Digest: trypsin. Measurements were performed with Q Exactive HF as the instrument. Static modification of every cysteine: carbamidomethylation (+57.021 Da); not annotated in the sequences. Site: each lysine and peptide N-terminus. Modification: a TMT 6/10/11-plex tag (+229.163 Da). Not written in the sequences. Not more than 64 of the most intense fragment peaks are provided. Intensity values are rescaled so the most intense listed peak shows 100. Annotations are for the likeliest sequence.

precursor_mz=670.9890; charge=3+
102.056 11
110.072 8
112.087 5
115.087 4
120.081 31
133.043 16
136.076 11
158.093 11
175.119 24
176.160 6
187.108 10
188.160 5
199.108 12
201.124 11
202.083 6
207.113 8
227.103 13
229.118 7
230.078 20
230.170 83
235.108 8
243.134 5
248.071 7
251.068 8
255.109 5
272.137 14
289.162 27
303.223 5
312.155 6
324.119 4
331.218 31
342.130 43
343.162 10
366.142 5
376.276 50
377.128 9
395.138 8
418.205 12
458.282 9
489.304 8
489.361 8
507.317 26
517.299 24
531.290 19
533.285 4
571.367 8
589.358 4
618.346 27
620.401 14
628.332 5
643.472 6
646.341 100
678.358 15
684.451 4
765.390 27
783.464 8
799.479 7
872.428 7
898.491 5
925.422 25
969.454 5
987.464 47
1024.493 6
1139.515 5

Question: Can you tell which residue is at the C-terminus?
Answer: Arginine, i.e. R.

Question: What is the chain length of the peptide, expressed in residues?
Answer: A total of 14 residues.

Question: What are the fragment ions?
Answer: 102.056 imm. E, 112.087 imm. R-NH3, 120.081 imm. F, 133.043 imm. C(cam), 158.093 y(1)-NH3, 175.119 y(1), 199.108 int. EP-CO, 207.113 int. SF-CO, 227.103 int. EP, 230.170 cleaved tag, 235.108 int. SF, 243.134 int. LE, 248.071 int. CS, 272.137 y(2)-NH3, 289.162 y(2), 303.223 a(1), 324.119 int. PED-H2O, 331.218 b(1), 342.130 int. PED, 377.128 int. CSF-H2O, 395.138 int. CSF, 418.205 y(3), 489.304 a(2), 517.299 b(2), 531.290 y(4), 618.346 a(3), 628.332 b(3)-H2O, 646.341 b(3), 678.358 y(5), 765.390 y(6), 872.428 b(5), 925.422 y(7), 969.454 b(6)-H2O, 987.464 b(6), 1024.493 y(8), 1139.515 y(9)

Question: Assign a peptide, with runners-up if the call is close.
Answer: {"TWEPEDVCSFLENR": "99%"}